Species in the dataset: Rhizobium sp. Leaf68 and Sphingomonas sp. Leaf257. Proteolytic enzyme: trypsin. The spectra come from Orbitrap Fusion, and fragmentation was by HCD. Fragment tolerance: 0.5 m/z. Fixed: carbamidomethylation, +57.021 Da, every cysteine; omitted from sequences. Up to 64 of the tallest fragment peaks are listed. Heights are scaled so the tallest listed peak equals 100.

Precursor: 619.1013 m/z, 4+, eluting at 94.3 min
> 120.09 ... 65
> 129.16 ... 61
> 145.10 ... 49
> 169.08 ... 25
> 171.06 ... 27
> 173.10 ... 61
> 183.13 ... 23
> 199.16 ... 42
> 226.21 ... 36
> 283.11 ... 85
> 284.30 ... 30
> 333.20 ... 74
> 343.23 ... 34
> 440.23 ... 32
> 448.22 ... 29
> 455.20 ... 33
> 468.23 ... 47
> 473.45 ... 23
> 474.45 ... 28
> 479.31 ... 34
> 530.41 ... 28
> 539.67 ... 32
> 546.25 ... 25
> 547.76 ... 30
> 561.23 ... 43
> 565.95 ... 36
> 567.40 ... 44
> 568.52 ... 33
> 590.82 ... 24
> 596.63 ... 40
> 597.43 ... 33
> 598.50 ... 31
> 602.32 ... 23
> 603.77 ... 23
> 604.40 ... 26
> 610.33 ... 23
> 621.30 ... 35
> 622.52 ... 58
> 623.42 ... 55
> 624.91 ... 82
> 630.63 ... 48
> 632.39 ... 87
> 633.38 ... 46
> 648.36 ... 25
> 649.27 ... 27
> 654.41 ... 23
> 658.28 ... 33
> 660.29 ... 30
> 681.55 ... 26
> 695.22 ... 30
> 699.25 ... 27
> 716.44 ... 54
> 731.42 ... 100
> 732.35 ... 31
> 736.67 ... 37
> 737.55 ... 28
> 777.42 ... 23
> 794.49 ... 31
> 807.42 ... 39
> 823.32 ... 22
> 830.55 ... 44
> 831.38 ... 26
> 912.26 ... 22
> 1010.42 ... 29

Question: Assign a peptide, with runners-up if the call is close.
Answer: TAPGQPVAAGVKPLEVQVVALDWK
Match confidence: very high

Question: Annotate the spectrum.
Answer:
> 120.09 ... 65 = ?
> 129.16 ... 61 = y1-H2O
> 145.10 ... 49 = a2
> 169.08 ... 25 = ?
> 171.06 ... 27 = ?
> 173.10 ... 61 = b2
> 183.13 ... 23 = ?
> 199.16 ... 42 = ?
> 226.21 ... 36 = ?
> 283.11 ... 85 = ?
> 284.30 ... 30 = ?
> 333.20 ... 74 = y2
> 343.23 ... 34 = ?
> 440.23 ... 32 = ?
> 448.22 ... 29 = y3
> 455.20 ... 33 = b5
> 468.23 ... 47 = ?
> 473.45 ... 23 = ?
> 474.45 ... 28 = ?
> 479.31 ... 34 = ?
> 530.41 ... 28 = b12-H2O²⁺
> 539.67 ... 32 = b12²⁺
> 546.25 ... 25 = ?
> 547.76 ... 30 = ?
> 561.23 ... 43 = y4
> 565.95 ... 36 = ?
> 567.40 ... 44 = ?
> 568.52 ... 33 = ?
> 590.82 ... 24 = ?
> 596.63 ... 40 = ?
> 597.43 ... 33 = ?
> 598.50 ... 31 = ?
> 602.32 ... 23 = ?
> 603.77 ... 23 = ?
> 604.40 ... 26 = ?
> 610.33 ... 23 = ?
> 621.30 ... 35 = ?
> 622.52 ... 58 = ?
> 623.42 ... 55 = ?
> 624.91 ... 82 = ?
> 630.63 ... 48 = ?
> 632.39 ... 87 = y5
> 633.38 ... 46 = y5 M+1
> 648.36 ... 25 = ?
> 649.27 ... 27 = ?
> 654.41 ... 23 = ?
> 658.28 ... 33 = ?
> 660.29 ... 30 = ?
> 681.55 ... 26 = ?
> 695.22 ... 30 = ?
> 699.25 ... 27 = y12²⁺
> 716.44 ... 54 = y20³⁺
> 731.42 ... 100 = y6
> 732.35 ... 31 = y6 M+1
> 736.67 ... 37 = ?
> 737.55 ... 28 = ?
> 777.42 ... 23 = ?
> 794.49 ... 31 = ?
> 807.42 ... 39 = ?
> 823.32 ... 22 = ?
> 830.55 ... 44 = y7
> 831.38 ... 26 = y7 M+1
> 912.26 ... 22 = y17²⁺
> 1010.42 ... 29 = y19²⁺

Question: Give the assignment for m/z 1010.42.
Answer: The ion observed at m/z 1010.42 is y19²⁺. It represents the last 19 residues (PVAAGVKPLEVQVVALDWK), charge 2+.

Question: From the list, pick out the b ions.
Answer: b2, b5 and b12.